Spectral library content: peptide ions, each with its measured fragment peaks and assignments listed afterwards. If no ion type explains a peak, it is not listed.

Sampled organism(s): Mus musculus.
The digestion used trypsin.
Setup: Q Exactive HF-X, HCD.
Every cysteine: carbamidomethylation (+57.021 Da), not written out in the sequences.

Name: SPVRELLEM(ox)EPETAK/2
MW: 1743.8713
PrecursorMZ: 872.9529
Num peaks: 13
129.10 48 y1-18
130.09 11 y1-17
147.11 29 y1
218.15 17 y2
319.20 23 y3
545.30 42 y5
682.39 8 b6
795.48 14 b7
840.95 100 p-64(2+)
863.94 10 p-18(2+)
864.45 13 p-17(2+)
1136.61 22 b10-64
1200.61 28 b10
Certainty: fairly high, 90%

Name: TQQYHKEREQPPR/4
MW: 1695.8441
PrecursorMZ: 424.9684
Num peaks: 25
129.11 4 imm. R
136.08 16 imm. Y
175.12 17 y1
212.10 9 b2-18
230.11 13 b2
272.17 11 y2
347.19 4 y8(3+)
369.22 22 y3
391.72 13 y6(2+)
392.88 52 y9(3+)
420.47 9 p-18(4+)
420.72 4 p-18(4+)+i
447.23 36 y10(3+)
456.24 53 y7(2+)
480.26 4 y4-17
489.92 15 y11(3+)
497.28 9 y4
511.26 4 REQP internal
511.77 14 y8-17(2+)
520.29 100 y8(2+)
543.29 4 KERE internal
580.31 7 y9-17(2+)
588.81 59 y9(2+)
626.33 9 y5
670.35 37 y10(2+)
Certainty: high, 99%